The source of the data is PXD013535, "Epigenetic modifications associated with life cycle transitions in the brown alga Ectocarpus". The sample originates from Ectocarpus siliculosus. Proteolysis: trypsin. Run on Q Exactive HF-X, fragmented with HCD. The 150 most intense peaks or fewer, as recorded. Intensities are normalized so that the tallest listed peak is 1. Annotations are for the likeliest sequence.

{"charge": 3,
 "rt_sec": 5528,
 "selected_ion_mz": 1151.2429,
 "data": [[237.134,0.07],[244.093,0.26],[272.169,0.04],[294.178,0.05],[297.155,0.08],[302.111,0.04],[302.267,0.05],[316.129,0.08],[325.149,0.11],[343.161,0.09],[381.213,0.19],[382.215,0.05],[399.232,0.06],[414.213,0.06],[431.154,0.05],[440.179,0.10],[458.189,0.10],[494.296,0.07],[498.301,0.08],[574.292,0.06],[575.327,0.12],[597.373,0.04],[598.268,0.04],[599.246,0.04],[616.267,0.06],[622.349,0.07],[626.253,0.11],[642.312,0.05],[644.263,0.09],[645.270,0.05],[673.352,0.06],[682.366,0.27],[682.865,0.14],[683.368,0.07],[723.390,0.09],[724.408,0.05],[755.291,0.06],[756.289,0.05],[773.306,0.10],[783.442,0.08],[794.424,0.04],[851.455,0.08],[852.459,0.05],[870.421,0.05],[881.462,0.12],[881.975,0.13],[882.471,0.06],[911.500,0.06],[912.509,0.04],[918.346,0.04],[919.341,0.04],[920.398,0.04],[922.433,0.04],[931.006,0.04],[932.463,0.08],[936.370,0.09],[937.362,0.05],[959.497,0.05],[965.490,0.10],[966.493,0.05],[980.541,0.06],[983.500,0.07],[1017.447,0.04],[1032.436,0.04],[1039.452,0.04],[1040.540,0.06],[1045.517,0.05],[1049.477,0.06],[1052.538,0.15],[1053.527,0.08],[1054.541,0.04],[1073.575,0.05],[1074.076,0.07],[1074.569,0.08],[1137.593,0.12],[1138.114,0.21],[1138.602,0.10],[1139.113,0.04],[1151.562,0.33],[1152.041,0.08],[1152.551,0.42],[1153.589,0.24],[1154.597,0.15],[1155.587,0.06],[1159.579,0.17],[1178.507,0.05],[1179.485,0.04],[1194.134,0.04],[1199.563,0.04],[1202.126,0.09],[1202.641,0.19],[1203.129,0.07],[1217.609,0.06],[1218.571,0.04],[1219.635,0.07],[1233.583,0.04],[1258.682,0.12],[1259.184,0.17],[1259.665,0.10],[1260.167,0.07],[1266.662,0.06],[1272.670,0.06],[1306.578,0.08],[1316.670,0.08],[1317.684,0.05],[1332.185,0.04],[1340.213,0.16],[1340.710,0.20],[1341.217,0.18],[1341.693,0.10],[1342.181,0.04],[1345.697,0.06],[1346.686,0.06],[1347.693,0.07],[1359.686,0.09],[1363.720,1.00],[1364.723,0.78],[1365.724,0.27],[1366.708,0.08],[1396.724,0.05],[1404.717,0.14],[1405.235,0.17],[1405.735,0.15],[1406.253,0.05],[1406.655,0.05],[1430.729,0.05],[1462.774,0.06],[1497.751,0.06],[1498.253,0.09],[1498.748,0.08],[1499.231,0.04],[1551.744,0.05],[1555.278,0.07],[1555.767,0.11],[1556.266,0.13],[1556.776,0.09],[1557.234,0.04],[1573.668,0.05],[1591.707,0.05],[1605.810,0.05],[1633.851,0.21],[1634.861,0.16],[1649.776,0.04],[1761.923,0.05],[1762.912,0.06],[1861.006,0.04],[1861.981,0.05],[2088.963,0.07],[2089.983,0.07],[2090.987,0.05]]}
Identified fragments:
y2: 294.178
y3: 381.213
y4: 494.296
y6: 622.349
y7: 723.390
y8: 794.424
y9: 851.455
y10: 965.490
y11: 1052.538
y12: 1153.589
y13: 1266.662
y14: 1363.720
y14 2+: 682.366
y15: 1462.774
y17: 1633.851
y18: 1761.923
y18 2+: 881.462
y19: 1861.006
y19 2+: 931.006
y20 2+: 980.541
y21 2+: 1073.575
y23 2+: 1137.593
y24 2+: 1202.126
y25 2+: 1258.682
y26 2+: 1340.213
y27 2+: 1404.717
y28 2+: 1497.751
y29 2+: 1555.278
b2: 244.093
b3: 343.161
b4: 458.189
b5: 644.263
b6: 773.306
b7: 936.370
b8: 1049.477
b9: 1178.507
b11: 1306.578
b13: 1591.707
b18: 2088.963
y14-H2O: 1345.697
y14-NH3: 1346.686
y14-H2O 2+: 673.352
b3-H2O: 325.149
b4-H2O: 440.179
b5-H2O: 626.253
b6-H2O: 755.291
b7-H2O: 918.346
b7-NH3: 919.341
b8-NH3: 1032.436
b13-H2O: 1573.668
b26-H2O 2+: 1406.655
a5: 616.267
internal DW: 302.111
internal WE: 316.129
internal VKGN: 399.232
internal GAWV: 414.213
internal DWE: 431.154
y3 13C: 382.215
b5 13C: 645.270
y14 2+ 13C: 682.865
y14 2+ 13C2: 683.368
b6-H2O 13C: 756.289
y9 13C: 852.459
y10 13C: 966.493
y21 2+ 13C: 1074.076
y21 2+ 13C2: 1074.569
y12 13C: 1154.597
y25 2+ 13C: 1259.184
y26 2+ 13C: 1340.710
y26 2+ 13C2: 1341.217
y14-NH3 13C: 1347.693
y14 13C: 1364.723
y14 13C2: 1365.724
y28 2+ 13C: 1498.253
y28 2+ 13C2: 1498.748
y29 2+ 13C: 1555.767
y29 2+ 13C2: 1556.266
y29 2+ 13C3: 1556.776
y17 13C: 1634.861
y18 13C: 1762.912
b18 13C: 2089.983
b18 13C2: 2090.987
Best match: ENVDWEYLEGAWVVKGNVPLTSNGATGAISFK
Conf.: 99%
Modifications: none; Formula: C157H235N39O49; Monoisotopic mass: 3450.7096 Da; Error: -0.8 ppm; Explained intensity: 64%; Bonds covered: 26 of 31; Protein match: Adhesin domain-containing protein (Esi_0024_0144, D8LJ91); Taxon: Ectocarpus siliculosus; Order taken from the database: E1-N2, G10-A11, G16-N17, G27-A28, F31-K32